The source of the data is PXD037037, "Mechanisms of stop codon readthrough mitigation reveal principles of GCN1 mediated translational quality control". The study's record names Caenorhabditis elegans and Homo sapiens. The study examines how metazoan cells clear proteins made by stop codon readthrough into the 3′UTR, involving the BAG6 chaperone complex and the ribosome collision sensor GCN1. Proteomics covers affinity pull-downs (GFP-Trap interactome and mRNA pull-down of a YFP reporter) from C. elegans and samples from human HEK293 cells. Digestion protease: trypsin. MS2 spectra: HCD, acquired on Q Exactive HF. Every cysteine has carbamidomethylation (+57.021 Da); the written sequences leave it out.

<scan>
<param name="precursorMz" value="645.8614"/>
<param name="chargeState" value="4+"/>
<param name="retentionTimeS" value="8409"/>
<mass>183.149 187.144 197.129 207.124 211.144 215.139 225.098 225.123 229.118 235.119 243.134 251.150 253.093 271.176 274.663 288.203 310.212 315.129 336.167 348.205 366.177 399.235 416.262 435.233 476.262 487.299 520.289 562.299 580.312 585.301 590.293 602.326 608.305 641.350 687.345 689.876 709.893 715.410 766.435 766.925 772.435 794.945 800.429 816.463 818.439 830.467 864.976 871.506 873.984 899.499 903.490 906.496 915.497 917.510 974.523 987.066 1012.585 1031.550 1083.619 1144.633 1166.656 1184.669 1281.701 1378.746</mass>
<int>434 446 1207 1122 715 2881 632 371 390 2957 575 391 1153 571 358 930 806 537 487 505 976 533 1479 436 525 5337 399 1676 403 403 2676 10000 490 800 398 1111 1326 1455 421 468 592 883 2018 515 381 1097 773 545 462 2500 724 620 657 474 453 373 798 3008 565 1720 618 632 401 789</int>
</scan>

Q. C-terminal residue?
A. R, that is, arginine.

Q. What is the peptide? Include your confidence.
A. ELIDHPLVIATPHLGASTIDAQLR
Est. probability: 99%

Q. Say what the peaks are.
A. PL-CO internal at 183.149; HP-CO internal at 207.124; PL internal at 211.144; a2 at 215.139; DH-CO internal at 225.098; b2-H2O at 225.123; ID internal at 229.118; HP internal at 235.119; b2 at 243.134; HL internal at 251.150; DH internal at 253.093; y2-NH3 at 271.176; y2 at 288.203; PLV internal at 310.212; DAQ internal at 315.129; TPH internal at 336.167; HPL internal at 348.205; IDH internal at 366.177; y3-NH3 at 399.235; y3 at 416.262; PHLGA internal at 476.262; y4 at 487.299; a5 at 580.312; y5-NH3 at 585.301; b5-H2O at 590.293; y5 at 602.326; b5 at 608.305; y12^2+ at 641.350; b6-H2O at 687.345; y13^2+ at 689.876; b13-H2O^2+ at 709.893; y6 at 715.410; b14-H2O^2+ at 766.435; b15-H2O^2+ at 794.945; b7-H2O at 800.429; y7 at 816.463; b7 at 818.439; b16-H2O^2+ at 830.467; b17-H2O^2+ at 873.984; b8-H2O at 899.499; y8 at 903.490; b8 at 917.510; y9 at 974.523; y19^2+ at 987.066; b9-H2O at 1012.585; y10 at 1031.550; b10-H2O at 1083.619; y11 at 1144.633; b11-H2O at 1184.669; y12 at 1281.701; y13 at 1378.746